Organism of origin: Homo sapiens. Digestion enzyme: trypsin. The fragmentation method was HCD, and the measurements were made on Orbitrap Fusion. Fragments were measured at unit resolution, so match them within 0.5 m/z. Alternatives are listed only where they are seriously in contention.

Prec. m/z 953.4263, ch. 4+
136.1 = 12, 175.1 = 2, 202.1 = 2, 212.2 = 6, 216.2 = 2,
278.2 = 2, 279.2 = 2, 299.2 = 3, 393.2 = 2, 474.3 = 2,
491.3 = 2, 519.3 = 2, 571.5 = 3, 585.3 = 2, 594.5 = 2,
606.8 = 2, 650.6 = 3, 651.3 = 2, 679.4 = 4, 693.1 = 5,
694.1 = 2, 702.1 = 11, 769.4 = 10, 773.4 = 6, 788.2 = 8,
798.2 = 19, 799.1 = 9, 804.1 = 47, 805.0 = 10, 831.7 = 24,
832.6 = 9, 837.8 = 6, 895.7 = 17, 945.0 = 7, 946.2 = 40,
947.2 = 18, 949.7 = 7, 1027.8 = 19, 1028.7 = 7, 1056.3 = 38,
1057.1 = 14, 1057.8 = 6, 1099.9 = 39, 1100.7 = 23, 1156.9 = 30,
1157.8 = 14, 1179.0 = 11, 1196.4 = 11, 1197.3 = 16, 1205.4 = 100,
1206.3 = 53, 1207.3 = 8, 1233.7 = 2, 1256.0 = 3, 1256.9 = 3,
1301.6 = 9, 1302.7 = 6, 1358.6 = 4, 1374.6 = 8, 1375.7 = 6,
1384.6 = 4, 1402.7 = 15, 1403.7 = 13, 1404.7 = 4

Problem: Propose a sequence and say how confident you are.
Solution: GGYDGYRPSFSNTPNSGYTQSQFSAPRDYSGYQR
Confidence: 99%

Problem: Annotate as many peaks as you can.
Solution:
y21 2+	1205.4
y21 3+	804.1
y16 2+	946.2
y19 2+	1099.9
y18 2+	1056.3
y20 2+	1156.9
y14 2+ or y22-H2O 3+	831.7
y17 2+	1027.8
y15 2+	895.7
b13	1402.7
b13 isotope	1403.7
Y immonium	136.1
y21-H2O 2+	1196.4
b13 2+	702.1
y31 3+	1179.0
b7	769.4
b12	1301.6
y13 2+	788.2
a13	1374.6
b12 isotope	1302.7
y22 3+	837.8
y6	773.4
y11 2+	650.6
y9 2+	571.5
y22 2+	1256.0
b4	393.2
b12 2+	651.3
y1	175.1
b3	278.2

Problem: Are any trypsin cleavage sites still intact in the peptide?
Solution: 1 found, after R27.

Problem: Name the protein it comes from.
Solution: Caprin-1 (CAPRIN1, Q14444), residues 634 to 667.

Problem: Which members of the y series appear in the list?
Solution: y1, y6, y9, y11, y13, y15, y16, y17, y18, y19, y20, y21, y22 and y31.

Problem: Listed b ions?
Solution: b3, b4, b7, b12 and b13.